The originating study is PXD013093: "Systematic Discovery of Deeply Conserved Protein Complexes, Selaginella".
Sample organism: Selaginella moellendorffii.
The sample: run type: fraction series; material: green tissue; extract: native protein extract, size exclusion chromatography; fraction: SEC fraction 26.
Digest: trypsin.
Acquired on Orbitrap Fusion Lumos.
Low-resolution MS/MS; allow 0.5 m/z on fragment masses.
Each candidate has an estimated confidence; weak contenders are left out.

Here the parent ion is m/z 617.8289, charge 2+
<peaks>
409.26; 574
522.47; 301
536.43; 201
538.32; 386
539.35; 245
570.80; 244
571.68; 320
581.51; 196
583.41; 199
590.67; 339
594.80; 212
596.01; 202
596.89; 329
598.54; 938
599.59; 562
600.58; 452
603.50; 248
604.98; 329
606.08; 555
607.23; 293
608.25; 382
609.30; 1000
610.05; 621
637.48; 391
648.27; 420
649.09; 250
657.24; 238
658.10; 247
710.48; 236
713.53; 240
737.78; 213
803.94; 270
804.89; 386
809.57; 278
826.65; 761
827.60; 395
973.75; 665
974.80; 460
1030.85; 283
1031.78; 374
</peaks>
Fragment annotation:
m/z 409.26: y3 +FGW
m/z 522.47: y4 +I
m/z 637.48: y5 +D
m/z 598.54: b5
m/z 713.53: b6 +D
m/z 826.65: b7 +I
m/z 973.75: b8 +F
m/z 1030.85: b9 +G
m/z 581.51: b5-NH3
m/z 809.57: b7-NH3
m/z 609.30: p-H2O^2
m/z 827.60: b7+i
m/z 974.80: b8+i
Likeliest peptide: LKENLDIFGW
Probability correct: 98%
Modified residues: none; Molecular formula: C59H87N13O16; Calculated mass: 1233.6394 Da; Precursor error: +3.1 ppm; Neutral mass: 1233.643 Da; Cleavage: one end was not made by the enzyme